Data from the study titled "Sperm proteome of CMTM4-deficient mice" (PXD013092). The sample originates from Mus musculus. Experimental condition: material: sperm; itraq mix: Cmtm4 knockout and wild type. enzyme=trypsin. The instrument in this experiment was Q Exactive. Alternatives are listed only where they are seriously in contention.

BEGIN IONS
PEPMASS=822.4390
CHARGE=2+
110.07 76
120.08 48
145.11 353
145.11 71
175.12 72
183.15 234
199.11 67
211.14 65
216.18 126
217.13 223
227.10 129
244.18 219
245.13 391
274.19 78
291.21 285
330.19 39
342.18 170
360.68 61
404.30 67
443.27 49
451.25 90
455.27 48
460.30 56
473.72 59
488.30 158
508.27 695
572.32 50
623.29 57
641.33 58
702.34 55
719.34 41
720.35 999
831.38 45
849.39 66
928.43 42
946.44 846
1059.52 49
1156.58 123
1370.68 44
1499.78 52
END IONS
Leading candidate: [iTRAQ4plex]-VPFPIPEPDGC[Carbamidomethyl]K[iTRAQ4plex]
How sure: 99%
Modified residues: an iTRAQ 4-plex tag on the N-terminus, carbamidomethylation on C11 and an iTRAQ 4-plex tag on K12
Formula: C70[13C]6H118N16[15N]2O20S
Calculated mass: 1642.8632 Da
Backbone bonds with an ion: 10 of 11
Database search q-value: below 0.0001
Observed mass: 1642.863 Da
Residues the ladder does not order: P2-F3
Assigned peaks: 291.21 = y1 +K[iTRAQ4plex]; 451.25 = y2 +C[Carbamidomethyl]; 508.27 = y3 +G; 623.29 = y4 +D; 720.35 = y5 +P; 849.39 = y6 +E; 946.44 = y7 +P; 473.72 = y7 2+; 1059.52 = y8 +I; 1156.58 = y9 +P; 244.18 = b1 +[iTRAQ4plex]-V; 488.30 = b3 +PF; 274.19 = y1-NH3; 702.34 = y5-H2O; 831.38 = y6-H2O; 928.43 = y7-H2O; 216.18 = a1; 460.30 = a3; 183.15 = int. PI-CO; 199.11 = int. PE-CO; 211.14 = int. PI; 217.13 = int. PF-CO; 227.10 = int. PE; 245.13 = int. PF; 342.18 = int. PFP; 455.27 = int. PFPI; 120.08 = Imm-F; 145.11 = cleaved tag